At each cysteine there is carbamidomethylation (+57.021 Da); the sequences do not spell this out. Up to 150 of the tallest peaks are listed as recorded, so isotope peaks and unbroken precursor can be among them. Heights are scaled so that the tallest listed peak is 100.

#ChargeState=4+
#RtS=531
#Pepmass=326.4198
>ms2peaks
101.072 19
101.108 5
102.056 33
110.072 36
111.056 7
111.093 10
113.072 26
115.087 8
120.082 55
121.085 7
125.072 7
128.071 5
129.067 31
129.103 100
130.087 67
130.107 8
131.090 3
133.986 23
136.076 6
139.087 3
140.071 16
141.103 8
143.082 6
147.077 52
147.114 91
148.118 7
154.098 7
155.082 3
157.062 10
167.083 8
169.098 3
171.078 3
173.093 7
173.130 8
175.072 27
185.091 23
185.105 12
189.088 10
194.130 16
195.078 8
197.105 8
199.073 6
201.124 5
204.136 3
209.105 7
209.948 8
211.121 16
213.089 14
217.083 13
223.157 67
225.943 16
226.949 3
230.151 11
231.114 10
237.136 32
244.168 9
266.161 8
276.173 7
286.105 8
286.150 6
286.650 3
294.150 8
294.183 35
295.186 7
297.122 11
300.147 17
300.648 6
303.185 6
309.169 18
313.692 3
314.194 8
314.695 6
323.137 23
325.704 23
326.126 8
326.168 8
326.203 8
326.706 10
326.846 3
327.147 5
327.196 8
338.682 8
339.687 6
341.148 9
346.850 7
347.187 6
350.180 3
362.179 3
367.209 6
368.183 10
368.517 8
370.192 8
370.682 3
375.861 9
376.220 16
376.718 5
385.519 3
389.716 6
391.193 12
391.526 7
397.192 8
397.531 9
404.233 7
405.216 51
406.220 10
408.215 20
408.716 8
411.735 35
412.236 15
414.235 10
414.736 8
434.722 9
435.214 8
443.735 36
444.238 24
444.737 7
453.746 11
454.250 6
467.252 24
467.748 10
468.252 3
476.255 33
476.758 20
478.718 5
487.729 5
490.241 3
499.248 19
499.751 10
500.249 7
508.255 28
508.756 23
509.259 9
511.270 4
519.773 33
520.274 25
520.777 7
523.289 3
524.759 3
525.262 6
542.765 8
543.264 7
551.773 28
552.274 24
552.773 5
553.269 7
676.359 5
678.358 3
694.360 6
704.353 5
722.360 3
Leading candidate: ISSEAHREVM(+15.99)K - 99%
Mods: oxidation on M10 | Calculated mass: 1301.6398 Da | Matched intensity: 41% | Backbone bonds with an ion: 8 of 10 | Residues whose order the peaks leave open: R7-V9
Peaks accounted for:
101.108,imm(K)
102.056,imm(E)
110.072,imm(H)
129.103,y1-18
130.087,y1-17
130.107,y1-18+i
131.090,y1-17+i
147.114,y1
148.118,y1+i
173.130,a2
201.124,b2
230.151,y2-64
294.150,y2
368.183,y9^3
368.517,y9^3+i
397.192,y10^3
408.215,y6^2
408.716,y6^2+i
411.735,y7-64^2
412.236,y7-64^2+i
443.735,y7^2
444.238,y7^2+i
444.737,y7^2+2i
476.255,y8-64^2
476.758,y8-64^2+i
499.248,y8-18^2
499.751,y8-18^2+i
500.249,y8-18^2+2i
508.255,y8^2
508.756,y8^2+i
509.259,y8^2+2i
519.773,y9-64^2
520.274,y9-64^2+i
520.777,y9-64^2+2i
542.765,y9-18^2
543.264,y9-18^2+i
551.773,y9^2
552.274,y9^2+i
552.773,y9^2+2i
678.358,y5

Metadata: Origin (species): Homo sapiens. Recorded for this sample: method: Q Exactive, LC-MS/MS. Peptides were generated by digestion with trypsin. Fragmentation type: HCD.